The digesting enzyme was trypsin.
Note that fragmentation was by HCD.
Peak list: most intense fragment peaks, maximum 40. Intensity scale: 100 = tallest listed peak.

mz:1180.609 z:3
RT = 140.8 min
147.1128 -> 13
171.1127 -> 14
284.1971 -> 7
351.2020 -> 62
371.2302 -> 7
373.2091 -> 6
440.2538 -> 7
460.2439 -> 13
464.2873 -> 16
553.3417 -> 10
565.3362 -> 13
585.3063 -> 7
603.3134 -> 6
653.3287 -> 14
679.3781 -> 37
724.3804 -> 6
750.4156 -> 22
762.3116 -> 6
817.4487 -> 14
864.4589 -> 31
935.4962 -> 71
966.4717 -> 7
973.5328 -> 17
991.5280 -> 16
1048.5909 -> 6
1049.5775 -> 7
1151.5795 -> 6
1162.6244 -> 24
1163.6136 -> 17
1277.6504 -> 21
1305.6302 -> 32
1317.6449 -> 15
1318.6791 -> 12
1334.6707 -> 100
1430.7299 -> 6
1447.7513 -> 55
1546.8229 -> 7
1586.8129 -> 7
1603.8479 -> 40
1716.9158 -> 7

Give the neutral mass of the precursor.
That works out to 3538.805 Da: (m/z − 1.00728) × 3.

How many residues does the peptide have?
A total of 36 residues.

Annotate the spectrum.
y1 = 147.1128, y3 = 351.2020, y4 = 464.2873, y5 = 565.3362, y6 = 679.3781, y7 = 750.4156, y8 = 864.4589, y9 = 935.4962, y11 = 1162.6244, y12 = 1277.6504, y13 = 1334.6707, y14 = 1447.7513, y14++ = 724.3804, y15 = 1546.8229, y16 = 1603.8479, y17 = 1716.9158, b2 = 171.1127, b3 = 284.1971, b4 = 371.2302, y13-NH3 = 1317.6449, y14-NH3 = 1430.7299, y16-NH3 = 1586.8129, b5-H2O = 440.2538, b8-H2O = 817.4487, b10-H2O = 973.5328

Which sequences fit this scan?
GILSSLYTGVSGMTAQGEALGVIGDNIANANTIGFK (confident)

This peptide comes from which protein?
Flagellar hook protein FlgE (AZI87_04380, A0A161PT66, Bdellovibrio bacteriovorus), residues 2 to 37; number of other genes with the same peptide: 3.